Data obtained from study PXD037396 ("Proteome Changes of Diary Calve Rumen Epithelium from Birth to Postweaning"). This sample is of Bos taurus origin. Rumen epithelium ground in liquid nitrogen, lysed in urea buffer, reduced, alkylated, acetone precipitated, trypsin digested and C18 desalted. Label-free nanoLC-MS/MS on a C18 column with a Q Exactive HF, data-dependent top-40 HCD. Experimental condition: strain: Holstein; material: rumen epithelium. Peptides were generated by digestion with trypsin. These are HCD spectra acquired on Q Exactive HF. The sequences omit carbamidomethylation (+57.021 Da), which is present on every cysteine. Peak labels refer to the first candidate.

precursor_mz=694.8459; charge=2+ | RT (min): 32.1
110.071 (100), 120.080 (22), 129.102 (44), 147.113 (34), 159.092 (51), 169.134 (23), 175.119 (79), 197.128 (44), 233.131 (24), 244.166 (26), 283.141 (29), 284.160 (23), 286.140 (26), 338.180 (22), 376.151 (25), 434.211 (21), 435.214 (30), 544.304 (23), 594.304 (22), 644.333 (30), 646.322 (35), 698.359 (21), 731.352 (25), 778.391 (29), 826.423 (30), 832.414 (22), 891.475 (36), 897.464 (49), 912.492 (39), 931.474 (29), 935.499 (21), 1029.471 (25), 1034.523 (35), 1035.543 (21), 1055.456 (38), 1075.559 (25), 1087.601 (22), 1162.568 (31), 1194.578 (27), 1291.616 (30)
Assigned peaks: 110.071 (H immonium) | 120.080 (F immonium) | 129.102 (y1-H2O) | 147.113 (y1) | 244.166 (y2) | 286.140 (a3) | 376.151 (internal PYD) | 912.492 (y8) | 1075.559 (y9)
Best hit: ESPYDAVVFHPK, 0.90
Chemical formula: C65H93N15O19
Precursor error: +0.0 ppm
Share of listed intensity explained: 26%
Cleavages seen: 4 of 11
Taxon: Bos taurus